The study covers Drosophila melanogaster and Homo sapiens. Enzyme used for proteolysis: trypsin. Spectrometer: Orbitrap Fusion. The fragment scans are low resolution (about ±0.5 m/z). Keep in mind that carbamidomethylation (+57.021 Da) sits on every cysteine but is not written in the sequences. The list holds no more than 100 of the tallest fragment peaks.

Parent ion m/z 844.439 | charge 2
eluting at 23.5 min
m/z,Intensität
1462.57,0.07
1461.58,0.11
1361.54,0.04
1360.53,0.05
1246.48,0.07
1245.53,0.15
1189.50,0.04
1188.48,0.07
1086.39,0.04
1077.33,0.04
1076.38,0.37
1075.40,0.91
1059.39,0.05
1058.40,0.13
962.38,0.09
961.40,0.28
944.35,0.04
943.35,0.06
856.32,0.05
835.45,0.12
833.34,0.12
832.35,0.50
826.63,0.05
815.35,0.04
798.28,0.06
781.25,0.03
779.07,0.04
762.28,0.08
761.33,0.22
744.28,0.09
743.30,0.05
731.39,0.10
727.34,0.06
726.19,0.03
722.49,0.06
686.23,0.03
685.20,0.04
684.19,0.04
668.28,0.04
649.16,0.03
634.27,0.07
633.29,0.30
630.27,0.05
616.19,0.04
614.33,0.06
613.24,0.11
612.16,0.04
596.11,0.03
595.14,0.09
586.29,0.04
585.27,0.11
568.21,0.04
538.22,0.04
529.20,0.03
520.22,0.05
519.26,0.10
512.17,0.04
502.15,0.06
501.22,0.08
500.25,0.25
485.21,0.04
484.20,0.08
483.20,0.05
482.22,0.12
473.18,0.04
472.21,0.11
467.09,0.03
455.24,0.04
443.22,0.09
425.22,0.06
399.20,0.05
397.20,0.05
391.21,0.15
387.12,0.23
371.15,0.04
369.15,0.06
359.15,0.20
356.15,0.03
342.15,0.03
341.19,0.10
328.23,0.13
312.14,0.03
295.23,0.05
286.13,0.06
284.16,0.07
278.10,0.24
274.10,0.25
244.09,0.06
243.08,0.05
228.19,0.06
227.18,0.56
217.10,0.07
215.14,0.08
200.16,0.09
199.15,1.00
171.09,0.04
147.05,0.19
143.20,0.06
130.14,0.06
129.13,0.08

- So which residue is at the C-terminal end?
  Lysine (K).

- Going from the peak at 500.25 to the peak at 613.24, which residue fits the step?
  For a gap of 112.99, the match is leucine or isoleucine (L/I), with residue mass 113.08.

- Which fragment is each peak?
  147.05 = y1; 278.10 = y2; 391.21 = y3; 519.26 = y4; 633.29 = y5; 761.33 = y6; 832.35 = y7; 961.40 = y8; 1075.40 = y9; 538.22 = y9++; 1188.48 = y10; 1245.53 = y11; 1360.53 = y12; 1461.58 = y13; 731.39 = y13++; 227.18 = b2; 328.23 = b3; 443.22 = b4; 500.25 = b5; 613.24 = b6; 727.34 = b7; 856.32 = b8; 129.13 = y1-H2O; 616.19 = y5-NH3; 743.30 = y6-H2O; 744.28 = y6-NH3; 815.35 = y7-NH3; 943.35 = y8-H2O; 1058.40 = y9-NH3; 425.22 = b4-H2O; 482.22 = b5-H2O; 199.15 = a2; 472.21 = a5; 585.27 = a6; 595.14 = b6-H2O or y10++; 835.45 = p-H2O++; 634.27 = y5 13C; 762.28 = y6 13C; 833.34 = y7 13C; 962.38 = y8 13C; 1059.39 = y9-NH3 13C; 1076.38 = y9 13C; 1189.50 = y10 13C; 1246.48 = y11 13C; 1361.54 = y12 13C; 1462.57 = y13 13C

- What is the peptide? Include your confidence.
  1. IITDGINEAQNQLMK (almost certain, 99%)

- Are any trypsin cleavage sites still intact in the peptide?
  No site was missed.